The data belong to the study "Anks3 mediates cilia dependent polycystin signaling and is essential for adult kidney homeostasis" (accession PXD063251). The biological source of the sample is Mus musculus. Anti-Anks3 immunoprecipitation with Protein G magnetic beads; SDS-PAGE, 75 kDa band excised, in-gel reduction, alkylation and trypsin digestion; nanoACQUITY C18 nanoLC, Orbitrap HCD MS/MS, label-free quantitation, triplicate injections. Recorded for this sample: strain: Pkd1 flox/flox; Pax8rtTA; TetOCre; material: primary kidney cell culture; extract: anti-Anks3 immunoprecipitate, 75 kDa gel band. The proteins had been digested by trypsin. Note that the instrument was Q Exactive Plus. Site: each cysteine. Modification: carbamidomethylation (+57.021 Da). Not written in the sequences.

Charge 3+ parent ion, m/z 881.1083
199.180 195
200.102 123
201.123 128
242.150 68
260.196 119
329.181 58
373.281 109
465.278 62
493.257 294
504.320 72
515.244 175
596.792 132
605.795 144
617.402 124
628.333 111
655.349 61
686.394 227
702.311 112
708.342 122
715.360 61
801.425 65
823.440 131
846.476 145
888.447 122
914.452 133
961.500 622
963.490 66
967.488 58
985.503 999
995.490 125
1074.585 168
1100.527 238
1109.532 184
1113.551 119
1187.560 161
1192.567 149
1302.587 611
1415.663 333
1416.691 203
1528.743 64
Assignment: SLQADISQAAQIIN[+0.9840]SDPSDAQQALR (99%)
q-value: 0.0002
From protein: Lamina-associated polypeptide 2, isoforms alpha/zeta (Tmpo, Q61033)
Residues: 591-615
Residues whose order the peaks leave open: S1-L2, A4-D5, Q8-A9, A20-R25
Fragment ions:
ion	m/z
int QA	200.102
b2	201.123
int LQ	242.150
b3	329.181
y9^2+	493.257
b5	515.244
b6	628.333
y6	686.394
y13^2+	708.342
b7	715.360
y7	801.425
y8	888.447
b9	914.452
b10-H2O	967.488
b10	985.503
y10	1100.527
b11	1113.551
y11	1187.560
y12	1302.587
y13	1415.663
y14	1528.743